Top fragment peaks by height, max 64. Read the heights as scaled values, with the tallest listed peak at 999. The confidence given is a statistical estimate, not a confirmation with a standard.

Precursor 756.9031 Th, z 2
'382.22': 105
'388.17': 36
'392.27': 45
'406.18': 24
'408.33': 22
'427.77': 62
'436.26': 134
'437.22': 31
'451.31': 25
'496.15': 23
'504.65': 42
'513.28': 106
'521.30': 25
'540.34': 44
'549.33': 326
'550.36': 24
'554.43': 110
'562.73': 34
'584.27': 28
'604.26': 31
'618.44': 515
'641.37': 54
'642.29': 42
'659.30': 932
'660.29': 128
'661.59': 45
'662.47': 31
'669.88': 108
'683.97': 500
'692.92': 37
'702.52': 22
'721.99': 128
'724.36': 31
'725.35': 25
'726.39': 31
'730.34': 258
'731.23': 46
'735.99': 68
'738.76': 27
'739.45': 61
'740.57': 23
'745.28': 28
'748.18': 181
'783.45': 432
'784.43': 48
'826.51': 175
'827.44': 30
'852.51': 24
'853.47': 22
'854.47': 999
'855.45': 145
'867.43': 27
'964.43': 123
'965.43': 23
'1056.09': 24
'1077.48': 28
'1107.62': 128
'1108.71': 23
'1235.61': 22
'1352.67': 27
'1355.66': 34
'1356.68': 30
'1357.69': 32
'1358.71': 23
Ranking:
1. (tmtpro)-MLPHAPGVQMQ (prob. 99%)
Molecular formula: C60[13C]7H110N16[15N]2O17S2
Precursor error: +0.2 ppm
Explained intensity: 78%
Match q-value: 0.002
Measured neutral mass: 1511.792 Da
Termini: one end was not made by the enzyme
Ions assigned: 406.18 y3, 659.30 y6, 730.34 y7, 867.43 y8, 964.43 y9, 1077.48 y10, 436.26 b1, 549.33 b2, 783.45 b4, 854.47 b5, 1107.62 b8, 554.43 b8++, 1235.61 b9, 683.97 b10++, 388.17 y3-H2O, 408.33 a1, 521.30 a2, 618.44 a3, 826.51 a5, 748.18 precursor-H2O++, 437.22 b1 iso1, 550.36 b2 iso1, 660.29 y6 iso1, 731.23 y7 iso1, 784.43 b4 iso1, 855.45 b5 iso1, 965.43 y9 iso1, 1108.71 b8 iso1

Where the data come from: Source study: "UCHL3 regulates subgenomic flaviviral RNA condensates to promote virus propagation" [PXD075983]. Source organism: Homo sapiens. Conditions of this sample: strain: HEK293; material: streptavidin pulldown of cell lysate; extract: biotinylated proteins (BASU proximity labelling, streptavidin enrichment); mixed conditions: ZIKV sfRNA-BoxB or control RNA motif, Zika virus or mock infection. The proteins were cleaved with trypsin. Instrument used: Q Exactive HF. Fragmentation used: CID. Fragment m/z values are accurate only to about 0.5.